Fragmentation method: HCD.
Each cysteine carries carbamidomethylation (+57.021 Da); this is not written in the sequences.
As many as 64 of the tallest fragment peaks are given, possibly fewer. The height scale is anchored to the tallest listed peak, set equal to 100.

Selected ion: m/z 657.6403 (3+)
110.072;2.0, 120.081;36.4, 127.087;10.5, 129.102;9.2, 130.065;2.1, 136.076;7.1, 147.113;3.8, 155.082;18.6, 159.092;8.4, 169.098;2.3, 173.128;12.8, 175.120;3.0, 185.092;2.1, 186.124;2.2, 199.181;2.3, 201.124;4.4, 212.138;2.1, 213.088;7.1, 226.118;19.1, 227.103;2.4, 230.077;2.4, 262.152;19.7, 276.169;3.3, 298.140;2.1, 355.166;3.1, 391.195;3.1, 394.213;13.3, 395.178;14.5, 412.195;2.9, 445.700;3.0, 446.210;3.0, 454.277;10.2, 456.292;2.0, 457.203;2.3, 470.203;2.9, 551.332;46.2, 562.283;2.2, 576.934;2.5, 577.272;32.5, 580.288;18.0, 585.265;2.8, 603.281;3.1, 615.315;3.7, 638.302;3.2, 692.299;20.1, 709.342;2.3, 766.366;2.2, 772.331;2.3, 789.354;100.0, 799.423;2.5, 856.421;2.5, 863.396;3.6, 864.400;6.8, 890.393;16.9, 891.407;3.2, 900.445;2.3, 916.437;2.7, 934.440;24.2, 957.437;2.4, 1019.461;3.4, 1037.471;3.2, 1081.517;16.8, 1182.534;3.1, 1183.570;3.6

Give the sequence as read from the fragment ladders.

The precursor ion (m/z 657.6403, charge 3+) has a neutral mass of 1969.899 Da.

Reading the y ions from the C-terminus, with water plus a proton (19.018) as the start:
y1 175.120: +156.102 = R
y2 262.152: +87.032 = S
y3 391.195: +129.043 = E
y4 577.272: +186.077 = W
y5 692.299: +115.027 = D
y6 789.354: +97.055 = P
y7 890.393: +101.039 = T
y8 1037.471: +147.078 = F
MH+ exceeds the last y ion by 933.44, corresponding to a gap that this step does not resolve

With a proton (1.007) as the starting point, the b ladder from the N-terminus reads:
b2 155.082: +154.075 = tentatively G + P, order unknown
b3 226.118: +71.036 = A
b5 394.213: +168.095 = tentatively A + P, order unknown
b6 580.288: +186.075 = W
b? 863.396: +283.108 = a gap that this step does not resolve
b? 934.440: +71.044 = A
b? 1081.517: +147.077 = F

That gives <gap 154.075>A<gap 168.095>W<gap 283.108>AFTPDWESR; these steps do not settle the rest.

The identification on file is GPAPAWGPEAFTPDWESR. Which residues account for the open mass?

154.075: GP, 154.074 by calculation
168.095: PA, 168.090 by calculation
283.108: GPE, 283.117 by calculation
The peptide's calculated mass is 1969.896 Da.

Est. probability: 0.99
Assigned peaks: 120.081 immonium F, 127.087 a(2), 155.082 b(2), 159.092 immonium W, 169.098 internal PA, 175.120 y(1), 185.092 internal PD-CO, 213.088 internal PD, 226.118 b(3), 227.103 internal PE, 262.152 y(2), 298.140 internal PEA, 391.195 y(3), 394.213 b(5), 395.178 y(6) 2+, 412.195 internal PAWG, 445.700 y(7) 2+, 470.203 internal WGPE, 562.283 b(6)-H2O, 577.272 y(4), 580.288 b(6), 692.299 y(5), 772.331 y(6)-NH3, 789.354 y(6), 863.396 b(9), 864.400 y(15)-H2O 2+, 890.393 y(7), 916.437 b(10)-H2O, 934.440 b(10), 957.437 y(17) 2+, 1019.461 y(8)-H2O, 1037.471 y(8), 1081.517 b(11)